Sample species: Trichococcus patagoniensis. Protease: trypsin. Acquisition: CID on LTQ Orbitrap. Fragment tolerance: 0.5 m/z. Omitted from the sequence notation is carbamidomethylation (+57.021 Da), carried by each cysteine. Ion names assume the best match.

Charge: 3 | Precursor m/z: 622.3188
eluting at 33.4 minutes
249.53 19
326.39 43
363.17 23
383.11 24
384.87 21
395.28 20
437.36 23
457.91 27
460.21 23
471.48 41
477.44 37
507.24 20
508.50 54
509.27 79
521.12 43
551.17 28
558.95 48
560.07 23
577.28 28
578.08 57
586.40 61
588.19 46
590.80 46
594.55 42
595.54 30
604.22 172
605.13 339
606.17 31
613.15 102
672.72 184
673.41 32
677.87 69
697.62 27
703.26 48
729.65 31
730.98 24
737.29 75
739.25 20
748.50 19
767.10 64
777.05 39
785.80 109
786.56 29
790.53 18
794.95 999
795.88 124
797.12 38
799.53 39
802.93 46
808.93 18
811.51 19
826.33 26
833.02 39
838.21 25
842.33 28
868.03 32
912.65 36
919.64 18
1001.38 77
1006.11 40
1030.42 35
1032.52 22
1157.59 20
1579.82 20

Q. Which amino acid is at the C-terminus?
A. K (lysine).

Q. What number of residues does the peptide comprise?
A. 16 residues in total.

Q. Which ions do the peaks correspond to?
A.
y3: 363.17
y4-H2O: 460.21
b4: 521.12
b5-H2O: 604.22
y11-H2O++: 613.15
y12++: 672.72
y13++: 737.29
y14-H2O++: 785.80
y14++: 794.95

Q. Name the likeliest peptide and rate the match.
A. YIDETAPWVLAKDESK
Probability: 0.99

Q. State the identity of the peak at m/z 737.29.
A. m/z 737.29 is assigned as y13++, that is, the last 13 residues (ETAPWVLAKDESK), charge 2+.

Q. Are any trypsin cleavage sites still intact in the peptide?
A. Uncut after K12; total 1.